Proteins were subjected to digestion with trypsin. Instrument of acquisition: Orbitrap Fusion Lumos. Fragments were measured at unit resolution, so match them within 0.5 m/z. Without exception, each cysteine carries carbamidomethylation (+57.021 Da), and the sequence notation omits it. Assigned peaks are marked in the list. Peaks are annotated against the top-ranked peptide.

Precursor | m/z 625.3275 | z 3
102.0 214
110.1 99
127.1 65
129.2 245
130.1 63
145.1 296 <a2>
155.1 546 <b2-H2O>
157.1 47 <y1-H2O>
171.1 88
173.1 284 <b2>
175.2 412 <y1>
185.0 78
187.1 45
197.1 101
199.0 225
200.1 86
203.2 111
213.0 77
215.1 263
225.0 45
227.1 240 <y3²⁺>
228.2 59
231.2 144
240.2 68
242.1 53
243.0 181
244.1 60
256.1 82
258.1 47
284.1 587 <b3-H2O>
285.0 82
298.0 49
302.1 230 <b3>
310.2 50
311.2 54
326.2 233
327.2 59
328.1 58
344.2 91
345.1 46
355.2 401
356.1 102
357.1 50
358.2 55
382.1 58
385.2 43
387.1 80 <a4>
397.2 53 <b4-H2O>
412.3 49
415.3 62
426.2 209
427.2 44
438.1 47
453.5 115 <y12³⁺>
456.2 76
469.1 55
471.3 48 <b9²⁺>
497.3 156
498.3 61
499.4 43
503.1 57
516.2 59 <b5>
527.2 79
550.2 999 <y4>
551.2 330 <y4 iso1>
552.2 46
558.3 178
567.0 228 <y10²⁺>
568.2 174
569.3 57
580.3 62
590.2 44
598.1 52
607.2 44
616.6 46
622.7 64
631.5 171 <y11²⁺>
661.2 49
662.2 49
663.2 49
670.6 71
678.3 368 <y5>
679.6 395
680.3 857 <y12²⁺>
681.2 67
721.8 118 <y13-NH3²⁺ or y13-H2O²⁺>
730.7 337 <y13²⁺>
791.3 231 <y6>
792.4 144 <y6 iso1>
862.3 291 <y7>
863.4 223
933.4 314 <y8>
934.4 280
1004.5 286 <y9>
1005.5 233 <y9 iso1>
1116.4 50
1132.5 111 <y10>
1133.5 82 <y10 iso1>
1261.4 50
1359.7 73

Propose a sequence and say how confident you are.
- ATELTPEQAAALKPYDR (prob. 99%)

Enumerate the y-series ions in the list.
y1, y3, y4, y5, y6, y7, y8, y9, y10, y11, y12 and y13.

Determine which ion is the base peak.
m/z 550.2 is assigned as y4, that is, the last 4 residues (PYDR), charge 1+.

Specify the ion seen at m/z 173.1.
The peak at m/z 173.1 is the ion b2, which here means the first 2 residues (AT), charge 1+.

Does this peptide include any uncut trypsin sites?
No site was missed.